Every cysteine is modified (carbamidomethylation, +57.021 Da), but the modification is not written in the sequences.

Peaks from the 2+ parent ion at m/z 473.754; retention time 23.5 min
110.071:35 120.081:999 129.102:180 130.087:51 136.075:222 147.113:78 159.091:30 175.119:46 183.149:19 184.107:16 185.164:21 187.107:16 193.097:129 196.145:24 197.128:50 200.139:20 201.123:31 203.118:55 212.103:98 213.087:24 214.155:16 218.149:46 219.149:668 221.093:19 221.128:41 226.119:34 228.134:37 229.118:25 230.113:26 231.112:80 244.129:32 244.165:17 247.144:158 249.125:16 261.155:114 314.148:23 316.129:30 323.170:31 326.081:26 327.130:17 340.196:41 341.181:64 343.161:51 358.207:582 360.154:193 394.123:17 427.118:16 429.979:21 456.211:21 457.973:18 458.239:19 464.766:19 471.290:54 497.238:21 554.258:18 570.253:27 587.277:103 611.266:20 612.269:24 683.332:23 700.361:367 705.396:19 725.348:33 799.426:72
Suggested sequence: FVLNDPNK (secure)
PTMs: none
Theoretical neutral mass: 945.4920 Da
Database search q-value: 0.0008
Order taken from the database: N4-D5
Annotation:
m/z 120.081: immonium F
m/z 219.149: a2
m/z 358.207: y3
m/z 700.361: y6
m/z 129.102: y1-H2O
m/z 247.144: b2
m/z 261.155: y2
m/z 587.277: y5
m/z 212.103: PN internal
m/z 147.113: y1
m/z 799.426: y7
m/z 341.181: y3-NH3
m/z 130.087: y1-NH3
m/z 343.161: LND internal
m/z 340.196: y3-H2O
m/z 228.134: LN internal
m/z 244.129: y2-NH3
m/z 570.253: y5-NH3
m/z 213.087: DP internal
m/z 683.332: y6-NH3
m/z 456.211: y4-NH3
m/z 200.139: LN-CO internal
m/z 327.130: NDP internal
m/z 184.107: PN-CO internal

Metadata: Proteins were cut into peptides with trypsin. Acquisition details: instrument Q Exactive, fragmentation HCD.